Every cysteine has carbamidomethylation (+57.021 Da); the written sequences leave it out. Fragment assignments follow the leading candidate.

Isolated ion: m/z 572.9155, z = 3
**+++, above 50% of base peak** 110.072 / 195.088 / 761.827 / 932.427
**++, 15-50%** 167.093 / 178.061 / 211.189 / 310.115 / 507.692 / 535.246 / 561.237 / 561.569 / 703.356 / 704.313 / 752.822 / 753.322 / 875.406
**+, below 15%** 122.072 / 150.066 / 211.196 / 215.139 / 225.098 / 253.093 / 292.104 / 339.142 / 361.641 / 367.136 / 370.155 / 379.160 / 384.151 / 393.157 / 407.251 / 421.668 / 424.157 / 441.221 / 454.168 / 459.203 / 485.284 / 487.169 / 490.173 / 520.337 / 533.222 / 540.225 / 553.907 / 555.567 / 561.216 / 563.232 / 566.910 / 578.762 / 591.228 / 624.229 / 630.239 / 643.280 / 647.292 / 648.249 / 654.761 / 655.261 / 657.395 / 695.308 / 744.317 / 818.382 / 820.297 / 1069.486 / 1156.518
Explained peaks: [(215.139, "y2 +PV"), (485.284, "y4 +NR"), (703.356, "y6 +MS"), (818.382, "y7 +D"), (875.406, "y8 +G"), (932.427, "y9 +G"), (1069.486, "y10 +H"), (535.246, "y10^2"), (1156.518, "y11 +S"), (578.762, "y11^2"), (647.292, "y12^2 +H"), (704.313, "y14^2 +GG"), (761.827, "y15^2 +D"), (553.907, "y16^3 +H"), (195.088, "b2 +GH"), (310.115, "b3 +D"), (367.136, "b4 +G"), (424.157, "b5 +G"), (561.216, "b6 +H"), (648.249, "b7 +S"), (393.157, "b8^2 +H"), (421.668, "b9^2 +G"), (507.692, "b11^2 +GD"), (695.308, "y14-18^2"), (752.822, "y15-18^2"), (292.104, "b3-18"), (630.239, "b7-18"), (384.151, "b8-18^2"), (167.093, "a2"), (339.142, "a4"), (533.222, "a6"), (566.910, "prec-18^3"), (225.098, "int(HS)"), (253.093, "int(HD)"), (110.072, "immonium H"), (753.322, "y15-18^2 isotope")]
First choice: GHDGGHSHGGDMSNRPV
Confidence: secure, 99%
Other candidates: none in contention
PTMs: none | Theoretical neutral mass: 1715.7183 Da | Precursor error: +3.7 ppm | Backbone bonds with an ion: 13 of 16 | Protein match: Serine/threonine-protein phosphatase 1 regulatory subunit 10 (PPP1R10, Q96QC0) | Residues: 895-911 | Organism: Homo sapiens | Precursor neutral mass: 1715.725 Da

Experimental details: Organism of origin: Homo sapiens. The sample: strain: U2OS; material: cells; extract: SUMO-modified peptides enriched; method: Q Exactive HF, fractionated; fraction: fraction 1. Fragmentation method: HCD.